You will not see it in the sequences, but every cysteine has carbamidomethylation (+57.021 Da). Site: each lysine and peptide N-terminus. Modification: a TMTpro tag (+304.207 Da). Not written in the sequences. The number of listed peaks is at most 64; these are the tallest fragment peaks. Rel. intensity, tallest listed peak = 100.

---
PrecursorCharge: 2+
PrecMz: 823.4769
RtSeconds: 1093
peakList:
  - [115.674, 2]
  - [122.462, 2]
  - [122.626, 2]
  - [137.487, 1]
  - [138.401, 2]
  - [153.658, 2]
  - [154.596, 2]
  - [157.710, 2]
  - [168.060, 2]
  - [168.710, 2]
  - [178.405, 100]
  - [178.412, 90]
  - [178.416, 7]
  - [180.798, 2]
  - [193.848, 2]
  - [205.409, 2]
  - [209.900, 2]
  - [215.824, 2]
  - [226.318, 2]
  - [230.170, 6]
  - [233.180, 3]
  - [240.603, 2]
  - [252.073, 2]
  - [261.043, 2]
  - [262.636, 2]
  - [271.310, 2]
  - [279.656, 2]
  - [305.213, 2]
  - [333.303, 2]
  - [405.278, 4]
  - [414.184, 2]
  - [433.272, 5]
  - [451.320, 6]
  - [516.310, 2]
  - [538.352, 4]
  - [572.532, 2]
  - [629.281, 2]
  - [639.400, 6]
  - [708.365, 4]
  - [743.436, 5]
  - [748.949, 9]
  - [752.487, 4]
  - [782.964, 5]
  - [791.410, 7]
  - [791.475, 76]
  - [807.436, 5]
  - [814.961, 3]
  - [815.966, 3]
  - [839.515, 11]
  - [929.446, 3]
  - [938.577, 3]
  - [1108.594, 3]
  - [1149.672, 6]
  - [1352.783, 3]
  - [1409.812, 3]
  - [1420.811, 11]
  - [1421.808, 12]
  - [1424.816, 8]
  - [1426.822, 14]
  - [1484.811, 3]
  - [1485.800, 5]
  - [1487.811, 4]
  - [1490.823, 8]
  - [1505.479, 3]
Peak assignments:
451.320,y1 +K
538.352,y2 +S
639.400,y3 +T
752.487,y4 +L
839.515,y5 +S
938.577,y6 +V
433.272,b1 +Q
708.365,b3 +M[Oxidation]Q
807.436,b4 +V
1108.594,b7 +SLT
1149.672,y8-CH4SO
516.310,b2-CH4SO
743.436,b4-CH4SO
405.278,a1
791.475,prec-CH4SO^2
814.961,prec-NH3^2
305.213,tag ion
Possible identities:
1) QM[Oxidation]QVSLTSK (prob. 0.90)
Chemical formula: C58[13C]14H126N14[15N]4O22S; Calculated mass: 1644.9366 Da; Precursor mass error: +1.6 ppm; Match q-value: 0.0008; Protein match: Proteinase-activated receptor 2 (F2RL1, P55085); Neutral mass: 1644.939 Da; Order not fixed by the main ion series: M2-Q3

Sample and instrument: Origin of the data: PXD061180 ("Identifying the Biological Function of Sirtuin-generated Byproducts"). The biological material was derived from Homo sapiens. The sample: strain: HCT116; material: cell lysate; extract: soluble fraction after 48-58 °C heat gradient; multiplexed treatments: water control, O-acetyl-ADP-ribose, ADP-ribose, nicotinamide, NAD, AMP (1 mM each). Cleavage enzyme: trypsin. Note that the data were acquired on Orbitrap Fusion Lumos with HCD fragmentation.